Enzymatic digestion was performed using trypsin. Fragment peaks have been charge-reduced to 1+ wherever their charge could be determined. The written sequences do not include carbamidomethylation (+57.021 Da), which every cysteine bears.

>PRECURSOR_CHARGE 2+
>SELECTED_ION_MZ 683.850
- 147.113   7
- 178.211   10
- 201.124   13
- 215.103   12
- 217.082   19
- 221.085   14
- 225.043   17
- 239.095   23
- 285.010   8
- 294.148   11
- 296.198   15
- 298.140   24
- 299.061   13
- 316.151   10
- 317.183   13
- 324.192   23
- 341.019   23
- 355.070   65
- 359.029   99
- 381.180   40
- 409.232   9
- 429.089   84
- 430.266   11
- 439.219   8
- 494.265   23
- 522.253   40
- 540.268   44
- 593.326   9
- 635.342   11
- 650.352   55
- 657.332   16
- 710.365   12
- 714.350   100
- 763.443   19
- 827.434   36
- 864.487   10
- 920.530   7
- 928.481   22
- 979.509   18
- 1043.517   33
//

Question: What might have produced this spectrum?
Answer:
* [Gln->pyro-Glu]-QLVDTLGYLSM[Oxidation]K (0.99)

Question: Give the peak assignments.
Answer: 147.113 y1 +K, 294.148 y2 +M[Oxidation], 381.180 y3 +S, 494.265 y4 +L, 657.332 y5 +Y, 714.350 y6 +G, 827.434 y7 +L, 928.481 y8 +T, 1043.517 y9 +D, 522.253 y9^2+, 324.192 b3 +[Gln->pyro-Glu]-QLV, 439.219 b4 +D, 540.268 b5 +T, 317.183 y3-64, 430.266 y4-64, 593.326 y5-64, 650.352 y6-64, 864.487 y8-64, 979.509 y9-64, 635.342 b6-18, 296.198 a3, 201.124 internal-LS, 215.103 internal-VD, 217.082 internal-DT, 298.140 internal-VDT-18, 316.151 internal-VDT

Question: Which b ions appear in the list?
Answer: b3, b4 and b5.

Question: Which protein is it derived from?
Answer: Uncharacterized protein LOC113508965 isoform X1 (LOC113508965, A0A7E5X5S9, Trichoplusia ni), residues 149 to 160.